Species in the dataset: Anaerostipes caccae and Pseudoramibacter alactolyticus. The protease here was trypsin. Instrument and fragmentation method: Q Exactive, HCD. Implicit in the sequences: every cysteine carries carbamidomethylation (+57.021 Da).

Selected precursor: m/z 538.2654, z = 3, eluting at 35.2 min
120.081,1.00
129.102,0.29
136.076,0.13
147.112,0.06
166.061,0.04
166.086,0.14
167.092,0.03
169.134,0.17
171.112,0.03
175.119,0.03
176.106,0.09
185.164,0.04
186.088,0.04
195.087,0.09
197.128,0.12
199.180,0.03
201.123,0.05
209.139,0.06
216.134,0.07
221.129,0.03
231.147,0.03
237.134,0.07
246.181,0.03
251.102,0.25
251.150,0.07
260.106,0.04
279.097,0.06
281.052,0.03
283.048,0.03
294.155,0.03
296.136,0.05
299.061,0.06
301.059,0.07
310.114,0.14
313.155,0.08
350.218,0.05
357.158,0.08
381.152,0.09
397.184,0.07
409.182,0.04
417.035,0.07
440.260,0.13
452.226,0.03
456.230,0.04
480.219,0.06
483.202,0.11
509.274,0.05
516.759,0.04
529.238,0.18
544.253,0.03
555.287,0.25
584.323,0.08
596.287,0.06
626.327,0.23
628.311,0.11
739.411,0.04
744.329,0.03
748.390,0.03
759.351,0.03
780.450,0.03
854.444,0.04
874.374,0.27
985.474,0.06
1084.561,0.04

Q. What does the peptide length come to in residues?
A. 14 amino acid residues.

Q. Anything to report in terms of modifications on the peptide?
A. Modifications to report: none.

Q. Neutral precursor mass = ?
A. First m/z − 1.00728, then × 3: 1611.774 Da.

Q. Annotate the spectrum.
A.
147.112	y1
246.181	y2
440.260	y4
555.287	y5
626.327	y6
739.411	y7
854.444	y8
985.474	y9
1084.561	y10
279.097	b2
529.238	b4
628.311	b5
759.351	b6
874.374	b7
129.102	y1-H2O
251.102	a2
294.155	internal GHV
310.114	internal DGH
350.218	internal IHV
381.152	internal ADGH
409.182	internal DGHV
483.202	internal HVMD
136.076	immonium Y

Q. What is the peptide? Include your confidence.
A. DYIHVMDLADGHVK
Posterior probability: 0.99
Close rivals: none

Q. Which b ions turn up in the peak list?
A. b2, b4, b5, b6 and b7.

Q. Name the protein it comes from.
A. UDP-glucose 4-epimerase (galE, E6MFA7, Pseudoramibacter alactolyticus), residues 232 to 245.

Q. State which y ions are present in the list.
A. y1, y2, y4, y5, y6, y7, y8, y9 and y10.

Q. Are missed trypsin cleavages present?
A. There are none.